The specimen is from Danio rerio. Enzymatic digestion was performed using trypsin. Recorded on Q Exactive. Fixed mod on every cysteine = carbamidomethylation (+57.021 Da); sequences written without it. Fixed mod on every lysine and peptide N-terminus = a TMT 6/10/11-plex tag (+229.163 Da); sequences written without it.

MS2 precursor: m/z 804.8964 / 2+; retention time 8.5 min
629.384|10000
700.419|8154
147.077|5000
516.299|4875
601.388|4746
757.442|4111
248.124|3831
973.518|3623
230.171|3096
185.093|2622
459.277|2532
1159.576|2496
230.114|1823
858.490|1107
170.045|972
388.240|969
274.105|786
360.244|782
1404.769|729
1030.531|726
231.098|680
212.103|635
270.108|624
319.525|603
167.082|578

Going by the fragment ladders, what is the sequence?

From precursor m/z 804.8964 and charge 2+, the neutral mass comes to 1607.778 Da.

b series from the N-terminal end, starting value H+ (1.007):
b2 388.240: +387.233 = a gap that could be A + S, or G + T, after taking off the terminal +229.16
b3 459.277: +71.037 = A
b4 516.299: +57.022 = G
b5 629.384: +113.085 = L/I
b6 700.419: +71.035 = A
b7 757.442: +57.023 = G
b8 858.490: +101.048 = T
b9 973.518: +115.028 = D
b10 1030.531: +57.013 = G
b11 1159.576: +129.045 = E
Spacing between the final b ion and MH+ minus water: 431.20 = residues left unassigned

That gives <gap 387.233>AGLAGTDGE<gap 431.20>; these steps do not settle the rest. L is written for L/I.

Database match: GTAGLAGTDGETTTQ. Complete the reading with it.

387.233 = (+229.16)-GT (calculated 387.232)
431.20 = TTTQ (calculated 431.202)
Whole peptide: calculated 1607.784 Da, measured 1607.778.

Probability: 0.99
Fragment annotation: 147.077 is y1, 248.124 is y2, 388.240 is b2, 459.277 is b3, 516.299 is b4, 629.384 is b5, 700.419 is b6, 757.442 is b7, 858.490 is b8, 973.518 is b9, 1030.531 is b10, 1159.576 is b11, 230.114 is y2-H2O, 231.098 is y2-NH3, 360.244 is a2, 601.388 is a5, 274.105 is internal GTD, 230.171 is tag ion